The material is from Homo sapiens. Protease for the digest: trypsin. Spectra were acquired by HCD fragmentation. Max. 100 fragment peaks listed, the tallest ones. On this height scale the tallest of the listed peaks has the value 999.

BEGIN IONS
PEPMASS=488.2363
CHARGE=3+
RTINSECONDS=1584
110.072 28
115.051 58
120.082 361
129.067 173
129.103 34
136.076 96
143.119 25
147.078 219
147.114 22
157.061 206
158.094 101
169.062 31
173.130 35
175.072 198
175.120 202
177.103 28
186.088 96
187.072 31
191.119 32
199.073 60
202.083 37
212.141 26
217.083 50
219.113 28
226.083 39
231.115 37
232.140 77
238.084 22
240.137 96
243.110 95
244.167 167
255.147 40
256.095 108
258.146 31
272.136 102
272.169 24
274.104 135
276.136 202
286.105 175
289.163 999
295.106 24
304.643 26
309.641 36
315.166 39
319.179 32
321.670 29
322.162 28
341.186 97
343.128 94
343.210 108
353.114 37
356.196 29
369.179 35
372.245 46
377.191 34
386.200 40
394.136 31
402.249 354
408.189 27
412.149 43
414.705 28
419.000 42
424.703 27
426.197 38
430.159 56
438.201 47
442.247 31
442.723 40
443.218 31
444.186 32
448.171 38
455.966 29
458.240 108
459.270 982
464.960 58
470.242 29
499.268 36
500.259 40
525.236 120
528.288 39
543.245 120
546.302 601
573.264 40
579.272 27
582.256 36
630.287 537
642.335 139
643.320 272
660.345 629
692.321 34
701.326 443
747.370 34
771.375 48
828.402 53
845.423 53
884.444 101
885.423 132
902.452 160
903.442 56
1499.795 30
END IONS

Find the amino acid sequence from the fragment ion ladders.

The precursor at m/z 488.2363, charge 3+, has a neutral mass of 1461.687 Da.

From the C-terminus, the y series, with water plus one proton (19.018) as its origin:
y1 175.120: +156.102 = R
y2 232.140: +57.020 = G
y3 289.163: +57.023 = G
y4 402.249: +113.086 = L/I
y5 459.270: +57.021 = G
y6 546.302: +87.032 = S
y7 660.345: +114.043 = N
y9 845.423: +185.078 = a gap that may be A + N, or G + Q (this step gives no order)
y10 902.452: +57.029 = G
Delta (MH+ - last y): 560.24 = an unresolved gap

We read the b series from the N-terminus, starting from a proton (1.007):
b2 175.072: +174.065 = a mass that would fit S + S
b 448.171: +273.099 = a gap that may be C(+57.02) + L/I, or S + W (this step gives no order)

Joining the ladders at b 448.171 and y 902.452: 113.08 = L/I

Reading, N- to C-terminus: <gap 174.065><gap 273.099>LG<gap 185.078>NSGLGGR (unresolved stretches are given as masses). Each L may be isoleucine.

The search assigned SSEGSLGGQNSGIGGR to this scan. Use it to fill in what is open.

- SS: calculated 174.064, observed 174.065
- EGS: calculated 273.096, observed 273.099
- GQ: calculated 185.080, observed 185.078
The peptide's calculated mass is 1461.681 Da.

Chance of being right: 99%
Fragment assignments: 175.120 = y1; 232.140 = y2; 289.163 = y3; 402.249 = y4; 459.270 = y5; 546.302 = y6; 660.345 = y7; 845.423 = y9; 902.452 = y10; 175.072 = b2; 448.171 = b5; 158.094 = y1-NH3; 272.136 = y3-NH3; 442.247 = y5-NH3; 528.288 = y6-H2O; 642.335 = y7-H2O; 643.320 = y7-NH3; 321.670 = y7-H2O²⁺; 322.162 = y7-NH3²⁺; 771.375 = y8-NH3; 828.402 = y9-NH3; 414.705 = y9-NH3²⁺; 884.444 = y10-H2O; 885.423 = y10-NH3; 442.723 = y10-H2O²⁺; 443.218 = y10-NH3²⁺; 499.268 = y11-H2O²⁺; 157.061 = b2-H2O; 286.105 = b3-H2O; 343.128 = b4-H2O; 430.159 = b5-H2O; 543.245 = b6-H2O; 147.078 = a2; 115.051 = int GG; 169.062 = int EG-H2O; 186.088 = int GQ; 187.072 = int EG; 199.073 = int SE-H2O; 202.083 = int NS; 217.083 = int SE; 240.137 = int GSL-H2O; 243.110 = int QN; 256.095 = int SEG-H2O; 258.146 = int GSL; 274.104 = int SEG; 315.166 = int GSLG; 356.196 = int LGGQ